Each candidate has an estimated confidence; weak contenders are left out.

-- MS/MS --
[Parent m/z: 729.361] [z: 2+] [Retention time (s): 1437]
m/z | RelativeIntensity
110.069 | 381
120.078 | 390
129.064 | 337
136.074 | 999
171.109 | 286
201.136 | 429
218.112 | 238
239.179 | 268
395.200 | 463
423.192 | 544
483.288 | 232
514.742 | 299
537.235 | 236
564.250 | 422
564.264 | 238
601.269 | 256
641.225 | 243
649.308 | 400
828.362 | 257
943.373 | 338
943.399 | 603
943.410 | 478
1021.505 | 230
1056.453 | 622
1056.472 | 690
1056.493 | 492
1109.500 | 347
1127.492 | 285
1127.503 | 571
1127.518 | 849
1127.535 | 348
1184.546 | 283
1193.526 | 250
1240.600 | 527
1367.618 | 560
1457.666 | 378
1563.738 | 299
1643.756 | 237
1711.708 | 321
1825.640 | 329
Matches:
#1 DGIHNFSDGLAIGAA (about even)
#2 DGLHNFSDGLAIGAA (about even)
I/L variants: identical fragment masses.
Fragment matches for the first candidate: 110.069 is H immonium, 120.078 is F immonium, 218.112 is y3, 395.200 is a4, 423.192 is b4, 537.235 is b5, 564.264 is b11²⁺, 649.308 is b13²⁺, 943.399 is b9, 1056.472 is b10, 1109.500 is b11-H2O, 1127.518 is b11, 1240.600 is b12

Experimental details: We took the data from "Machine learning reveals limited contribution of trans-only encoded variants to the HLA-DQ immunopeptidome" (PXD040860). Organism: Homo sapiens. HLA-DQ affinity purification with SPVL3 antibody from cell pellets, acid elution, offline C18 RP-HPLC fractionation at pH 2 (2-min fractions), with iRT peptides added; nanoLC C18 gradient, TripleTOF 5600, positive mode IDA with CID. Conditions of this sample: run type: fraction series; strain: IHW09061; material: HLA-homozygous B lymphoblastoid cells; medium: RPMI with 15% fetal bovine serum and sodium pyruvate; extract: HLA-DQ-bound peptides (SPVL3 antibody affinity eluate); fraction: RP-HPLC fraction 22. No digest: the peptides were measured without adding a protease. The data come from TripleTOF 5600.